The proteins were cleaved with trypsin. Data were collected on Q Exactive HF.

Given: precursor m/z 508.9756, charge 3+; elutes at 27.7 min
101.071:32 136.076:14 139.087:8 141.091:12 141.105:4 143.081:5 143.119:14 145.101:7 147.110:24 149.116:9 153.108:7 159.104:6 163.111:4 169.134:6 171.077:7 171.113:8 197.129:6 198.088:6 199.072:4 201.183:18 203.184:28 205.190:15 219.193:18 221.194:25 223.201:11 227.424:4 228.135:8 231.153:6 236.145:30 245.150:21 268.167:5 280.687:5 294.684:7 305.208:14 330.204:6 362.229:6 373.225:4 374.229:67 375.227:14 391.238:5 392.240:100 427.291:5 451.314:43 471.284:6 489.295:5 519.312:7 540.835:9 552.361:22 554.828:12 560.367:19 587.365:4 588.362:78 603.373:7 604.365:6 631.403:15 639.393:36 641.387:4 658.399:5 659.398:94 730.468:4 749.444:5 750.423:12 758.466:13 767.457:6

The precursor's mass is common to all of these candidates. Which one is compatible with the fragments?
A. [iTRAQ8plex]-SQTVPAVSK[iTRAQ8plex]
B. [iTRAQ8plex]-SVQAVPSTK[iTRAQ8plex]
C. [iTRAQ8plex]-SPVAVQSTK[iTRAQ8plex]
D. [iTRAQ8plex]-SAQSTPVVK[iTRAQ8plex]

C, peptide [iTRAQ8plex]-SPVAVQSTK[iTRAQ8plex]. Matched b and y ions per candidate: 2 for A, 4 for B, 9 for C and 2 for D.

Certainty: firm, 99%
Assigned peaks: 101.071 Q immonium | 169.134 internal PV-CO | 171.113 internal VA | 197.129 internal PV | 305.208 tag ion | 375.227 y4-H2O++ | 392.240 b1 | 451.314 y1 | 471.284 b2-H2O | 489.295 b2 | 552.361 y2 | 560.367 a3 | 588.362 b3 | 631.403 a4 | 639.393 y3 | 641.387 b4-H2O | 659.398 b4 | 730.468 a5 | 749.444 y4-H2O | 750.423 y4-NH3 | 758.466 b5 | 767.457 y4